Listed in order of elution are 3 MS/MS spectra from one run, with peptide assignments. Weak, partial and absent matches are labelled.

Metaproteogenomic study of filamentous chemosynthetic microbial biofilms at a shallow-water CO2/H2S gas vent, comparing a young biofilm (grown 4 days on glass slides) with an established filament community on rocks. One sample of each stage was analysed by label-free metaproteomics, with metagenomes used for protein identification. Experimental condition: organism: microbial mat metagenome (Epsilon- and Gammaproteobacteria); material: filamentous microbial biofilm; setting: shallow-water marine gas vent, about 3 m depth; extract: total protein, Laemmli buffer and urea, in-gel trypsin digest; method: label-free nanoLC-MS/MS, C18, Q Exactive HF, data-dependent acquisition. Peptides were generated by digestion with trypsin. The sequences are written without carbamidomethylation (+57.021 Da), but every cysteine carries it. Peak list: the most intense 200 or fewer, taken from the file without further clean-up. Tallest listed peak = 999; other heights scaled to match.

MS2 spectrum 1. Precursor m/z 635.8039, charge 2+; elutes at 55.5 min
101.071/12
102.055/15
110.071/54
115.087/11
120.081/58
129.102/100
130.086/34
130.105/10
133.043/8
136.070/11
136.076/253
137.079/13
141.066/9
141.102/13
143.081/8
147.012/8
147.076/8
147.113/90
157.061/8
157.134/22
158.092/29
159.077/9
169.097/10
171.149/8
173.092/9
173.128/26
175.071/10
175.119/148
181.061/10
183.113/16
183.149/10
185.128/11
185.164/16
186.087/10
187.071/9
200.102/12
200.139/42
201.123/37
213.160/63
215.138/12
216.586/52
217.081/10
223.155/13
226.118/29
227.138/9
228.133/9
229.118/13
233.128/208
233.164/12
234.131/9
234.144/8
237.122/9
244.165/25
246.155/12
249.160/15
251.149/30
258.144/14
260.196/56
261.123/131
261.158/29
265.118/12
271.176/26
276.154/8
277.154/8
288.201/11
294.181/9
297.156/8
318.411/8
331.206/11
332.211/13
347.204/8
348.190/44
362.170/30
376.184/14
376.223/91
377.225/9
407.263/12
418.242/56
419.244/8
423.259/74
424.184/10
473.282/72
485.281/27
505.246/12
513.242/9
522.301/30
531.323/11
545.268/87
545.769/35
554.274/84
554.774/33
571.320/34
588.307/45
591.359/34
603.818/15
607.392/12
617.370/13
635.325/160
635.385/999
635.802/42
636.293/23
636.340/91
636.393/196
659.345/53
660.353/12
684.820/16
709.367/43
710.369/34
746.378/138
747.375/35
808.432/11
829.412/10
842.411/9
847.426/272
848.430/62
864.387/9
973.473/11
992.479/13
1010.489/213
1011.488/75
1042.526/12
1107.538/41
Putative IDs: unassigned

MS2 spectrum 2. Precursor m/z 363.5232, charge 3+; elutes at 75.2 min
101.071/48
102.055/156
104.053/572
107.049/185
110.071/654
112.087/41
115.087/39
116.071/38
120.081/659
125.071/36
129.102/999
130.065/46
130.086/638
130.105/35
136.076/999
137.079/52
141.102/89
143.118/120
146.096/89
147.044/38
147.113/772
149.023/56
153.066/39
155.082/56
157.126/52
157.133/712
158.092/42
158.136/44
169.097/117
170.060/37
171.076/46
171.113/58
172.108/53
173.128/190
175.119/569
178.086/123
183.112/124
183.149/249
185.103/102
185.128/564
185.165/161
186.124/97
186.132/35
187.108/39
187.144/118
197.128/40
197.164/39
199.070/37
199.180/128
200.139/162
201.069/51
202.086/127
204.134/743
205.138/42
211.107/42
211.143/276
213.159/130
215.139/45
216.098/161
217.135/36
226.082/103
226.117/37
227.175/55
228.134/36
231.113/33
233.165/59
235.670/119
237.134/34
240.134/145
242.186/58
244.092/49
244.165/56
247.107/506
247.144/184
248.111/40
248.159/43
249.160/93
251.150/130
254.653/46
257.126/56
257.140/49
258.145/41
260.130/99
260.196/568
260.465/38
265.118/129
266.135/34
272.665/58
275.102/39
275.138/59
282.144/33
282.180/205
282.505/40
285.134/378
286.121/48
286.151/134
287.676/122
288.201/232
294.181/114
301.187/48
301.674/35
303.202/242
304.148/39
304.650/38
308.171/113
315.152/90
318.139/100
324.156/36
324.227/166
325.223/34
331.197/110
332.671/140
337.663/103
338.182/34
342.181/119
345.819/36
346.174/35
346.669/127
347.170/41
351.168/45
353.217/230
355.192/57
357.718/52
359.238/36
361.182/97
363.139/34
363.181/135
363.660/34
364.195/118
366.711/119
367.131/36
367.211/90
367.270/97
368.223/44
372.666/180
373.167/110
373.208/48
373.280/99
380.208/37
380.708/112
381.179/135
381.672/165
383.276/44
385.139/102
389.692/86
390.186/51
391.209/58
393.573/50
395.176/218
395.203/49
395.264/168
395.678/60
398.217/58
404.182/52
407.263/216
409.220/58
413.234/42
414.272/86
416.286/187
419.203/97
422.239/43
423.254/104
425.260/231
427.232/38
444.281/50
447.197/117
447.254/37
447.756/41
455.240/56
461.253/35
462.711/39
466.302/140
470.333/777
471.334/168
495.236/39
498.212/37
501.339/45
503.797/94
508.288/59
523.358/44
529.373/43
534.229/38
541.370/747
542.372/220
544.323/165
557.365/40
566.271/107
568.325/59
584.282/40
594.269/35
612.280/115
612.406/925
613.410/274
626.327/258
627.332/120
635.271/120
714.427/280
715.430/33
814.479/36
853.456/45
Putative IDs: {"MNEGLHFIK": "65%"}
Ions assigned: 102.055 [imm E] | 104.053 [imm M] | 110.071 [imm H] | 120.081 [imm F] | 129.102 [y1-H2O] | 130.086 [y1-NH3] | 130.105 [y1-H2O iso1] | 147.113 [y1] | 204.134 [y3^2] | 242.186 [y2-H2O] | 260.196 [y2] | 272.665 [y4^2] | 308.171 [internal GLH] | 357.718 [y6^2] | 398.217 [internal LHF] | 407.263 [y3] | 413.234 [y7-H2O^2] | 422.239 [y7^2] | 455.240 [internal GLHF] | 544.323 [y4] | 714.427 [y6] | 715.430 [y6 iso1]

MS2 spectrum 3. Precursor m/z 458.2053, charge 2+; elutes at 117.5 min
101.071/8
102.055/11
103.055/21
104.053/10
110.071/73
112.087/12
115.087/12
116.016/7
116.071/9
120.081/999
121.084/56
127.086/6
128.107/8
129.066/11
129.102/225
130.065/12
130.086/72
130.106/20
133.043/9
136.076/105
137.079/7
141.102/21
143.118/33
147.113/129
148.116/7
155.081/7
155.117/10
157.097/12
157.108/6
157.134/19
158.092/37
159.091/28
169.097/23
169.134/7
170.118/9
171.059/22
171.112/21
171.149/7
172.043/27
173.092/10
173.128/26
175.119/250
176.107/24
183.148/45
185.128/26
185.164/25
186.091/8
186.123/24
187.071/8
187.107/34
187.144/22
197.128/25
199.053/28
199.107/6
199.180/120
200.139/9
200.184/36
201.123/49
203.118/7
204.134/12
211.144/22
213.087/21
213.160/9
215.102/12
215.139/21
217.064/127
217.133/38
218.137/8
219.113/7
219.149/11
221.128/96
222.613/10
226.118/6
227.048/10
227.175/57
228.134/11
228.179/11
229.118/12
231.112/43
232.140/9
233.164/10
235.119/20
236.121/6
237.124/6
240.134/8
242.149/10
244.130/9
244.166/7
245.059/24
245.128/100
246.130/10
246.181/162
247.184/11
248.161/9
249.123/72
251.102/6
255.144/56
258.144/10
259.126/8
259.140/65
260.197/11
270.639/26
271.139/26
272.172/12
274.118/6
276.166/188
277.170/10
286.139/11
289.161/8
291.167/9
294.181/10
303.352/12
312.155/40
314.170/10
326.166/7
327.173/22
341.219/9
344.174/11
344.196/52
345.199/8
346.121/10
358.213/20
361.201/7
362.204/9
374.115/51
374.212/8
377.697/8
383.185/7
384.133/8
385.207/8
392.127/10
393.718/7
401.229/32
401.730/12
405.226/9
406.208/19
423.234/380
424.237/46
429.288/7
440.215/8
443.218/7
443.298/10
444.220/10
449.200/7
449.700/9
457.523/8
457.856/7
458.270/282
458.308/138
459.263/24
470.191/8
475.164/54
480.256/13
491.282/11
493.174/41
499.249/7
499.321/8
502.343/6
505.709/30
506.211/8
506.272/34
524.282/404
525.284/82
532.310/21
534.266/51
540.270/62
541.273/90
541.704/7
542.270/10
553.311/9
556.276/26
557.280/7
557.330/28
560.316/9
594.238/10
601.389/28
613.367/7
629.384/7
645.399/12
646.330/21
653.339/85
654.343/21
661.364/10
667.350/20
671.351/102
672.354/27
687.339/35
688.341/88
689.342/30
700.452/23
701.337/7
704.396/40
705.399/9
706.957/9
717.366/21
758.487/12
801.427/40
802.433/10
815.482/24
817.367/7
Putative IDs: no confident match